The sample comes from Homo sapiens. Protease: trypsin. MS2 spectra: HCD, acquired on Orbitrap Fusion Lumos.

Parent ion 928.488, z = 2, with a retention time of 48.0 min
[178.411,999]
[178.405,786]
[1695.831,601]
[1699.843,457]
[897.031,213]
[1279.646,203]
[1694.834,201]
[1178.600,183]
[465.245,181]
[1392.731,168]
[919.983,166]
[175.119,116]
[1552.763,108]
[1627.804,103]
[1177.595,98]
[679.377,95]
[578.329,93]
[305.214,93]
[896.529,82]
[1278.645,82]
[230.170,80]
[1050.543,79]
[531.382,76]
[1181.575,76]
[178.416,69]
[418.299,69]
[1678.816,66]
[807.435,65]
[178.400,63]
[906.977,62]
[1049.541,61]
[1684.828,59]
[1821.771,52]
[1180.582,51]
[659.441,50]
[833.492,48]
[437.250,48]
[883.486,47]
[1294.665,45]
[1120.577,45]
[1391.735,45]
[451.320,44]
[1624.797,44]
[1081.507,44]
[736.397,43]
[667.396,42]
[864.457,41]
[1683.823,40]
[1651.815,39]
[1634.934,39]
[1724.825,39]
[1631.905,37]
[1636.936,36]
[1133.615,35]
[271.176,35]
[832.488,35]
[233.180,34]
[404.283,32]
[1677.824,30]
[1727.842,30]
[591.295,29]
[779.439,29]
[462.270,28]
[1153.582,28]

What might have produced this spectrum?
(tmtpro)-C(cam)LTGAGC(cam)GVLSSTLR
Assignment confidence: almost certain, 99%
Other possibilities: nothing close

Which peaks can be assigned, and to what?
175.119 = y1, 271.176 = y2-NH3, 305.214 = intact tag, 437.250 = a1, 465.245 = b1, 578.329 = b2, 679.377 = b3, 736.397 = b4, 779.439 = a5, 807.435 = b5, 832.488 = y8, 864.457 = b6, 919.983 = parent-NH3++, 1049.541 = y10, 1050.543 = y10 iso1, 1081.507 = b8, 1120.577 = y11, 1177.595 = y12, 1180.582 = b9, 1278.645 = y13, 1391.735 = y14

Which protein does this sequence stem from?
Ribonuclease inhibitor (RNH1, P13489), residues 96 to 110.

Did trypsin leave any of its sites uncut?
No site was missed.

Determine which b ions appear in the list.
b1, b2, b3, b4, b5, b6, b8 and b9.